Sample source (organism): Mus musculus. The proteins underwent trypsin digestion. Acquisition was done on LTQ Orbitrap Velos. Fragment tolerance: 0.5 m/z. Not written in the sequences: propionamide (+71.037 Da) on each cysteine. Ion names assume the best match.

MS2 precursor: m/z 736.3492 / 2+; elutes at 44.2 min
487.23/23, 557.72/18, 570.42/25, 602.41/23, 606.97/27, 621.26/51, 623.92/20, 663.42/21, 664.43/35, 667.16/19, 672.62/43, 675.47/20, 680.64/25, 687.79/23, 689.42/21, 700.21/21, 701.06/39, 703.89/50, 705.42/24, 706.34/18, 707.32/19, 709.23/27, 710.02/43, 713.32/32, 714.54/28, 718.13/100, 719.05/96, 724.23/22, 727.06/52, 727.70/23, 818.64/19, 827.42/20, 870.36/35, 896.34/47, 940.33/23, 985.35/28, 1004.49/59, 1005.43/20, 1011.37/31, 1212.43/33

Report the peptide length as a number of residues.
Residues: 13.

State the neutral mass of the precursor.
From (m/z − 1.00728) × 2 we get 1470.684 Da.

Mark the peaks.
487.23  y4
602.41  y5
896.34  y7
1011.37  y8
570.42  y9 2+
664.43  y11 2+
707.32  b7
870.36  b8
985.35  b9
1212.43  b11
663.42  b12 2+
727.06  prec-H2O 2+

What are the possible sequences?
{"SGGMKDMYDQVLK": "near certain, 99%"}